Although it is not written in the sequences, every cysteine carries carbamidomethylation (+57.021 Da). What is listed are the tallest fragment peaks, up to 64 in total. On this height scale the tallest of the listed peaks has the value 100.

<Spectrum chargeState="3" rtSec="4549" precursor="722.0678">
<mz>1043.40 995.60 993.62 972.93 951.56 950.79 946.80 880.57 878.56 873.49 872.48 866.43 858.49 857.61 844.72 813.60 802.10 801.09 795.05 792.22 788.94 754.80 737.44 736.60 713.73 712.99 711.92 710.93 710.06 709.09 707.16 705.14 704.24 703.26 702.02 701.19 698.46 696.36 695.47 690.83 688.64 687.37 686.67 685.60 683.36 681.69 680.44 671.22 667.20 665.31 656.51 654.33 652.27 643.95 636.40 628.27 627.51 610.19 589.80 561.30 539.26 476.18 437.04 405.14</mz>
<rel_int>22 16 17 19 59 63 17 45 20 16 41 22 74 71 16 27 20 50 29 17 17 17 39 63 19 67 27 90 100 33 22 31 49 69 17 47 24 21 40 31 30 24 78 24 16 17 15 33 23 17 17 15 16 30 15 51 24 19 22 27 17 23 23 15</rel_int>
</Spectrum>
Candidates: {"IAAGLIAGGVGAAVGNPADLAMVR": "99%"}
Formula: C94H162N28O28S | Monoisotopic mass: 2163.1834 Da | Error: -0.8 ppm | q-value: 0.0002 | Observed mass: 2163.182 Da | Residues the ladder does not order: I1-I6, A7-V10, G11-V14, A18-L20, M22-V23
Labelled peaks: y3+ 405.14, y4+ 476.18, b6+ 539.26, b14++ 561.30, b15++ 589.80, y14++ 671.22, b17++ 695.47, y18++ 813.60, y8+ 872.48, y8+ M+1 873.49, b11+ or b21++ 880.57, b23++ 995.60, y10+ 1043.40

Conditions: The digesting enzyme was trypsin. These are CID spectra. The fragment scans are low resolution (about ±0.5 m/z).